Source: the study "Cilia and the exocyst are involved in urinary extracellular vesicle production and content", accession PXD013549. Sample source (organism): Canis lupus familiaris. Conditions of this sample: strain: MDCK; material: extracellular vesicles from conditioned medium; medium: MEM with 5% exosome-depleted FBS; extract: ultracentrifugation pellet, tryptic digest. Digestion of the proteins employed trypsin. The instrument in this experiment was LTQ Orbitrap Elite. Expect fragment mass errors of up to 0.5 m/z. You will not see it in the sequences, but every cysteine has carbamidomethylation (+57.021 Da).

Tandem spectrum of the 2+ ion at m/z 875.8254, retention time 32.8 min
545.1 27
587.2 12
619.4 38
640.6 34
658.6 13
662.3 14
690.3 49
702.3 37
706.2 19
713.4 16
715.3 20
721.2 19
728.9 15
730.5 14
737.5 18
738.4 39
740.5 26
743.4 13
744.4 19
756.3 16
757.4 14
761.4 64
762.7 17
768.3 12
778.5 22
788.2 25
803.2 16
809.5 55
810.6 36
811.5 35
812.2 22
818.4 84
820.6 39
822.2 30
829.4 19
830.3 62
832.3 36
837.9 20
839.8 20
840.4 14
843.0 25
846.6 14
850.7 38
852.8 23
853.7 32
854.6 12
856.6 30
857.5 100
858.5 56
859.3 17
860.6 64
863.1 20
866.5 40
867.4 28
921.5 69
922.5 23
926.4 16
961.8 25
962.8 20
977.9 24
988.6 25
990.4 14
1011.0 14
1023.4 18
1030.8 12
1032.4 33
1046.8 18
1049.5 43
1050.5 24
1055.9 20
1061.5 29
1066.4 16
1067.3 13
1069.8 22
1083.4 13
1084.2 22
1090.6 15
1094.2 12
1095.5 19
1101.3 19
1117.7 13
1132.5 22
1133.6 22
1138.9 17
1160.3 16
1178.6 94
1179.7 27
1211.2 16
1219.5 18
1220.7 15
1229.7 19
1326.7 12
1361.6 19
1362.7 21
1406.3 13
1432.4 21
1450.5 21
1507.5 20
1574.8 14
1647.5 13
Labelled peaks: {"y6": 619.4, "y12^2+": 658.6, "y7": 690.3, "b5": 702.3, "y13^2+": 738.4, "y8-18": 743.4, "y8-17": 744.4, "y8": 761.4, "y14^2+": 818.4, "b6": 830.3, "y9": 921.5, "y9 M+1": 922.5, "b7": 990.4, "y10": 1049.5, "y10 M+1": 1050.5, "b8": 1061.5, "b9": 1132.5, "y11": 1178.6, "y11 M+1": 1179.7, "b12-18": 1432.4, "b12": 1450.5, "b13": 1507.5}
Plausible peptides: {"DCCHEQCAAGCTGPK": 0.99}
PTMs: only the fixed ones; Molecular formula: C65H103N23O26S4; Monoisotopic mass: 1749.6327 Da; Precursor mass error: +2.0 ppm; Intensity explained: 32%; Bond coverage: 11 of 14; Precursor neutral mass: 1749.636 Da; Termini: one end was not made by the enzyme; Stretches of unproven order: G10-T12, P14-K15